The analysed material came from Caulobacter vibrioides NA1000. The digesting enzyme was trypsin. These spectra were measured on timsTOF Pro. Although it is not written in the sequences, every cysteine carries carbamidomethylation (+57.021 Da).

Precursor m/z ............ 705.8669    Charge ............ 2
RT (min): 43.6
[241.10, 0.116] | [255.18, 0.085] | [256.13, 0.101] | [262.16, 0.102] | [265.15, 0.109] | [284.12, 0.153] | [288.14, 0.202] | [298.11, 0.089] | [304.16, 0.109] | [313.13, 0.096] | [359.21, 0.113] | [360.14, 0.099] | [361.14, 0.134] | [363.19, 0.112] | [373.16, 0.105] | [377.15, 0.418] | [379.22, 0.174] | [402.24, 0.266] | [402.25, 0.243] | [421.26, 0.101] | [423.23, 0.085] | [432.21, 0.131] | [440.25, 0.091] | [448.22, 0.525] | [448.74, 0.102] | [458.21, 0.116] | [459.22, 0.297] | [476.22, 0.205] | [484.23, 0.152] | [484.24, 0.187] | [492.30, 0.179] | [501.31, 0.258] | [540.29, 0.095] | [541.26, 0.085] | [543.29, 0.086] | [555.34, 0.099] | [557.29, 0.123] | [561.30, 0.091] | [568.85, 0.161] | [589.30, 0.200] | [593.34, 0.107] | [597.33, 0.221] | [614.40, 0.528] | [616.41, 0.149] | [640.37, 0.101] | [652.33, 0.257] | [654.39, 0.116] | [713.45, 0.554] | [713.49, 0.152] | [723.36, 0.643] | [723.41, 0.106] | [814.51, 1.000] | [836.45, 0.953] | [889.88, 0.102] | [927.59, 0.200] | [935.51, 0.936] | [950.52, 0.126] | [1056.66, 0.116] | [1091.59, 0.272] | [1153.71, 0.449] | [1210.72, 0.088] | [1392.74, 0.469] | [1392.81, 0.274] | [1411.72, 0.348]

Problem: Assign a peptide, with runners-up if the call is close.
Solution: STMGVVIACLGFR
Confidence in the match: almost certain
Next best: none in contention

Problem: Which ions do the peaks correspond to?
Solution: 288.14 [internal MGV]; 377.15 [b4]; 379.22 [y3]; 448.22 [a5]; 458.21 [b5-18]; 476.22 [b5]; 492.30 [y4]; 557.29 [b6-18]; 652.33 [y5]; 723.36 [y6]; 836.45 [y7]; 935.51 [y8]; 1091.59 [y10]